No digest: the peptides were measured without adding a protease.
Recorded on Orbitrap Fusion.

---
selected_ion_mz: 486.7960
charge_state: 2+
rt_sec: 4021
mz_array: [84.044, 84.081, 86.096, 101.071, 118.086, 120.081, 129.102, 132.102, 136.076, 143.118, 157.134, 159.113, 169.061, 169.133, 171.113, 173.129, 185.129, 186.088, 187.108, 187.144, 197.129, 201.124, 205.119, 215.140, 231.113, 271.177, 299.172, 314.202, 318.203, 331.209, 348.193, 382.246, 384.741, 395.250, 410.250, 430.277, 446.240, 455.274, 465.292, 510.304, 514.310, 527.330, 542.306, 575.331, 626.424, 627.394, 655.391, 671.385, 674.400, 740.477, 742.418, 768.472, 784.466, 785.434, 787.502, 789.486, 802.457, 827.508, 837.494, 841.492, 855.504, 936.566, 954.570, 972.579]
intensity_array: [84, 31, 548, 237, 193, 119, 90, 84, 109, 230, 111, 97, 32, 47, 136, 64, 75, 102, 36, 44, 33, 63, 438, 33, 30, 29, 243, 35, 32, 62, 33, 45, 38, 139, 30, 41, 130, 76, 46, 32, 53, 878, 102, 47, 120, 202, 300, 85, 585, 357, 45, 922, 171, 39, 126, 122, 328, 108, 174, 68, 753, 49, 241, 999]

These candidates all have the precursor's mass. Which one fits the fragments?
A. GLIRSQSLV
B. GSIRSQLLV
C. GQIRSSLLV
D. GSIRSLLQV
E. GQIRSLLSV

E

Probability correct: 0.99
Annotation: y1 at 118.086; y2 at 205.119; y3 at 318.203; y7 at 787.502; b2 at 186.088; b3 at 299.172; b4 at 455.274; b5 at 542.306; b6 at 655.391; b7 at 768.472; b7 2+ at 384.741; b8 at 855.504; y2-H2O at 187.108; b2-NH3 at 169.061; b8-H2O at 837.494; a3 at 271.177; a5 at 514.310; a6 at 627.394; a7 at 740.477; a8 at 827.508; prec at 972.579; imm. Q-NH3 at 84.044; imm. L/I at 86.096; imm. Q at 101.071
Further peaks fit a co-eluting peptide: GLQFPVGRV (2+), giving b2 at 171.113; y3 at 331.209; y4 at 430.277; b4 at 446.240; y5 at 527.330; y6 at 674.400; y7 at 802.457